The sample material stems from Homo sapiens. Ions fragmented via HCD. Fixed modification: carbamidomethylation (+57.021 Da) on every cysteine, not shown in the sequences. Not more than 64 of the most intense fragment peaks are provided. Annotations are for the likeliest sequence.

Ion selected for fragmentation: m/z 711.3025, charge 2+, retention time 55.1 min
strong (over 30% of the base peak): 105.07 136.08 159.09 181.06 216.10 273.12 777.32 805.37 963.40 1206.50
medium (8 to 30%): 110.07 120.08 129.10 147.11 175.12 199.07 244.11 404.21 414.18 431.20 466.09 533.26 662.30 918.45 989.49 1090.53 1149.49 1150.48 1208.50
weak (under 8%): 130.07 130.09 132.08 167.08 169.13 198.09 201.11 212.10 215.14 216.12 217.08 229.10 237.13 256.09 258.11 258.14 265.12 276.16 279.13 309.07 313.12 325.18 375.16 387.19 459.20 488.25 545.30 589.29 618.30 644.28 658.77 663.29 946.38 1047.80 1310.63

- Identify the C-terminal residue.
  Lysine, written K.

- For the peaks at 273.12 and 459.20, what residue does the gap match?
  The observed gap, 186.08, agrees with the residue mass of tryptophan (W), 186.08.

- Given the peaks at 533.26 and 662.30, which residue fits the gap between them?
  The gap amounts to 129.04; the matching residue is glutamate (E) at residue mass 129.04.

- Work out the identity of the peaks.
  147.11 y1 +K, 276.16 y2 +E, 404.21 y3 +Q, 533.26 y4 +E, 662.30 y5 +E, 777.32 y6 +D, 963.40 y7 +W, 1149.49 y8 +W, 1206.50 y9 +G, 216.10 b2 +SQ, 273.12 b3 +G, 459.20 b4 +W, 129.10 y1-H2O, 130.09 y1-NH3, 258.14 y2-H2O, 387.19 y3-NH3, 946.38 y7-NH3, 198.09 b2-H2O, 199.07 b2-NH3, 256.09 b3-NH3, 431.20 a4, 244.11 internal GW, 258.11 internal EQ, 159.09 immonium W

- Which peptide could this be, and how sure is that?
  SQGWWDEEQEK
Posterior probability: 99%

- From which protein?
  2-oxoisovalerate dehydrogenase subunit alpha, mitochondrial (BCKDHA, P12694), residues 370 to 380.

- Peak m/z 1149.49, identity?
  m/z 1149.49 = y8; the last 8 residues (WWDEEQEK), charge 1+.